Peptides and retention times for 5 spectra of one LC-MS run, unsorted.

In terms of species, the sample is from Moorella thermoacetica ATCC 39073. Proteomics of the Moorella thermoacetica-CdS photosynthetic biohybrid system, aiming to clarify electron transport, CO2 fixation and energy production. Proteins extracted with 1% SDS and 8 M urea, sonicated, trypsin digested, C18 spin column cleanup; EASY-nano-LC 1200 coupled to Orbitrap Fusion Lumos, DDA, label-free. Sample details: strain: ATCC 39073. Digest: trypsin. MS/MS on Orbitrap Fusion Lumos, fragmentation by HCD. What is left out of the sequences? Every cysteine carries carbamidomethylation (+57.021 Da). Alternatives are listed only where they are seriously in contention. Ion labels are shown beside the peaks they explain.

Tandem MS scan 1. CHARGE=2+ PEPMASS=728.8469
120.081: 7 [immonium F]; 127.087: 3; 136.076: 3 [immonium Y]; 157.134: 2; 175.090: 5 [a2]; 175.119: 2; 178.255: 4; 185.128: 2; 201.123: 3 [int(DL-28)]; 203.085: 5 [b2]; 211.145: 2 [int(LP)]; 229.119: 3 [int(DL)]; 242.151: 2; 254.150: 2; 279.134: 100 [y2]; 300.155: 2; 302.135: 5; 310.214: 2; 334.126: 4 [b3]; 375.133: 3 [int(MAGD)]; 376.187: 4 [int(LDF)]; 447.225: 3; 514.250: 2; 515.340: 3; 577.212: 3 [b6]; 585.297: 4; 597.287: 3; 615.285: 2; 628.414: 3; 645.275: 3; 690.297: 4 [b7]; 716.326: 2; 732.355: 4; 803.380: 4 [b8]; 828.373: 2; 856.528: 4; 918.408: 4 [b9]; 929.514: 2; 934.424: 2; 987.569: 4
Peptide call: AMMAGDLLDFLPY
Confidence: 99%
Retention time: 108.3 min

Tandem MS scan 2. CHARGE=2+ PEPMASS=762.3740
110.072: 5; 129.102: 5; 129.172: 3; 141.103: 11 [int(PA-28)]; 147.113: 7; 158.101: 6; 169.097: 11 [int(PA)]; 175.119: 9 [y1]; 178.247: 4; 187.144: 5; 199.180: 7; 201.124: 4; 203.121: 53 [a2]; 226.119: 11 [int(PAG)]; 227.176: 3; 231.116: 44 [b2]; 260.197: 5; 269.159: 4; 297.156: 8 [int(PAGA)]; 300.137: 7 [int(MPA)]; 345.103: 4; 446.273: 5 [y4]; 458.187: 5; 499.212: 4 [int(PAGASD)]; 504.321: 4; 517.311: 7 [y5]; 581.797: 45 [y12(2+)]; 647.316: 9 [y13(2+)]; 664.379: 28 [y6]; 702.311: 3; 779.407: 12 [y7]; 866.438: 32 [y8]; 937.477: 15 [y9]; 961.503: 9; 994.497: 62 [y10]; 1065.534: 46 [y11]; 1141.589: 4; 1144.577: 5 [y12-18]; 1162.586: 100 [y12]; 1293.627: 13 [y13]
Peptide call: MVMPAGASDFASALR
Confidence: 99%
Retention time: 84.0 min

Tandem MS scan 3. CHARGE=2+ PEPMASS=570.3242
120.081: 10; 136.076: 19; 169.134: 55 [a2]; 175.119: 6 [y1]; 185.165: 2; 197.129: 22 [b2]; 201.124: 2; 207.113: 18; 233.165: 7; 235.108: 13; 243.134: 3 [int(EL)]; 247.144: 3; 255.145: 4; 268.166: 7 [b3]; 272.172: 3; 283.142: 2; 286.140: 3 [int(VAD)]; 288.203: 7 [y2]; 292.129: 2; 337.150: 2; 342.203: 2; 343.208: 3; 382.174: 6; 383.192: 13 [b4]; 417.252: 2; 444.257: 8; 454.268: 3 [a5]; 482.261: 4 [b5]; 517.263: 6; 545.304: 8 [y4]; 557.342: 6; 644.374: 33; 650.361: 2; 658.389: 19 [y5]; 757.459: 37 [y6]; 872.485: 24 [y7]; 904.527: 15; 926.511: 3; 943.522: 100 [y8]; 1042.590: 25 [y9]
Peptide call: PVADVLQELR
Confidence: 99%
Retention time: 73.8 min

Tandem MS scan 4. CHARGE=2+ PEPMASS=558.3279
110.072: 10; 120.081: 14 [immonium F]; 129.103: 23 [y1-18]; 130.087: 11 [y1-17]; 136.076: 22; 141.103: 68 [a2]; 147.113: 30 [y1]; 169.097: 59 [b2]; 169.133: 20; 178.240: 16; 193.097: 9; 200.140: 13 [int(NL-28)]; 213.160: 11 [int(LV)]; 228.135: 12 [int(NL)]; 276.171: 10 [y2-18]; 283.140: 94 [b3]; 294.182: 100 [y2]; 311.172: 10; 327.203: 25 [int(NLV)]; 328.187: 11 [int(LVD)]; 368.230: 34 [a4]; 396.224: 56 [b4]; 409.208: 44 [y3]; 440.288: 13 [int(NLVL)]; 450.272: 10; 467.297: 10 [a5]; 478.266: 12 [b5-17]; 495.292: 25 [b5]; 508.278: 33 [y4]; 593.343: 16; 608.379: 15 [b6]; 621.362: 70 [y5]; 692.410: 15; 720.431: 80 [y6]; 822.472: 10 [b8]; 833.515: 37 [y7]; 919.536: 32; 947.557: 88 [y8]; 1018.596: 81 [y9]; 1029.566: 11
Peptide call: PANLVLVDFK
Confidence: 99%
Retention time: 76.2 min

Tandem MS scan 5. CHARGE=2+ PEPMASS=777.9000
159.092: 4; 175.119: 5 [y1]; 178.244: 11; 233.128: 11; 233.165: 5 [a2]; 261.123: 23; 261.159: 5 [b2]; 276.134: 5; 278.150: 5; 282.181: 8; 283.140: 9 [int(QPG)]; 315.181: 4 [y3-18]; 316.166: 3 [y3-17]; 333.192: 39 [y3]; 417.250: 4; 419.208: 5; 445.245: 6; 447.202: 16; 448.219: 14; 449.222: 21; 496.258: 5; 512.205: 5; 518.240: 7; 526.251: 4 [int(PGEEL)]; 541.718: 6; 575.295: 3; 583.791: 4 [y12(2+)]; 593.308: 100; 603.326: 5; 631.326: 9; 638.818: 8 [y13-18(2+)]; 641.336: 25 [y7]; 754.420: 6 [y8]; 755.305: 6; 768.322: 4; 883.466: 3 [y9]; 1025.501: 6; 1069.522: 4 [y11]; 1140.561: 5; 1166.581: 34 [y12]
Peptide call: IFQPGEELPPGGASR
Confidence: 99%
Retention time: 50.9 min